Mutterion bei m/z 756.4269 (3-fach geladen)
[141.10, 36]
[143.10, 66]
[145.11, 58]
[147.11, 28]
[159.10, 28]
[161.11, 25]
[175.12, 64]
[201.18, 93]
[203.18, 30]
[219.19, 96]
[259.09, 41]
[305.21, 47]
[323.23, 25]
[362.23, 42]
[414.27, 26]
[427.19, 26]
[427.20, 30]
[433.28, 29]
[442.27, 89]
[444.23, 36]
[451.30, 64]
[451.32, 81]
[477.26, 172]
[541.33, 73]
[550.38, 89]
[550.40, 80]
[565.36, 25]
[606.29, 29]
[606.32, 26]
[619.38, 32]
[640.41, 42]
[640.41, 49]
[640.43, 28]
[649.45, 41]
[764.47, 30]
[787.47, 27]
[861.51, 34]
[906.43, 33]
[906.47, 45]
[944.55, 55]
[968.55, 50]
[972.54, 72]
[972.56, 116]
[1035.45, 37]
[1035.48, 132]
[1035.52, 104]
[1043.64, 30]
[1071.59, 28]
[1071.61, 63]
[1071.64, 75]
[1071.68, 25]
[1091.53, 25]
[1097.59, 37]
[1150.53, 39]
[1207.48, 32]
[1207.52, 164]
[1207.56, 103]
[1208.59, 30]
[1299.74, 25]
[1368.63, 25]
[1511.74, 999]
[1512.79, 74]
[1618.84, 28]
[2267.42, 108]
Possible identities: {"[iTRAQ8plex]-HVVFGQVVEGM[Oxidation]DVVK[iTRAQ8plex]": "very strong, 98%"}
Modifications: an iTRAQ 8-plex tag on the N-terminus, oxidation on M11 and an iTRAQ 8-plex tag on K15; Calculated mass: 2266.2605 Da; Error: -0.7 ppm; Backbone bonds with an ion: 12 of 14; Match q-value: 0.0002
Annotated peaks:
[141.10, 36] none
[143.10, 66] none
[145.11, 58] none
[147.11, 28] none
[159.10, 28] none
[161.11, 25] none
[175.12, 64] none
[201.18, 93] none
[203.18, 30] none
[219.19, 96] none
[259.09, 41] none
[305.21, 47] tag ion
[323.23, 25] none
[362.23, 42] none
[414.27, 26] a(1)
[427.19, 26] none
[427.20, 30] none
[433.28, 29] none
[442.27, 89] b(1)
[444.23, 36] none
[451.30, 64] none
[451.32, 81] y(1)
[477.26, 172] none
[541.33, 73] b(2)
[550.38, 89] y(2)
[550.40, 80] none
[565.36, 25] none
[606.29, 29] none
[606.32, 26] none
[619.38, 32] none
[640.41, 42] none
[640.41, 49] b(3)
[640.43, 28] none
[649.45, 41] y(3)
[764.47, 30] y(4)
[787.47, 27] b(4)
[861.51, 34] none
[906.43, 33] none
[906.47, 45] none
[944.55, 55] none
[968.55, 50] y(6)
[972.54, 72] none
[972.56, 116] b(6)
[1035.45, 37] none
[1035.48, 132] none
[1035.52, 104] none
[1043.64, 30] a(7)
[1071.59, 28] none
[1071.61, 63] none
[1071.64, 75] b(7)
[1071.68, 25] none
[1091.53, 25] none
[1097.59, 37] y(7)
[1150.53, 39] none
[1207.48, 32] none
[1207.52, 164] none
[1207.56, 103] none
[1208.59, 30] none
[1299.74, 25] b(9)
[1368.63, 25] none
[1511.74, 999] none
[1512.79, 74] none
[1618.84, 28] b(12)
[2267.42, 108] none

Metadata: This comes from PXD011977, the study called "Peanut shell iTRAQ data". Taxonomy: Arachis hypogaea. Sample details: run type: fraction series; material: shell; extract: high-pH reversed-phase peptide fraction; itraq channels: mixed treatment conditions. Cleavage enzyme: trypsin. Recorded on TripleTOF 5600.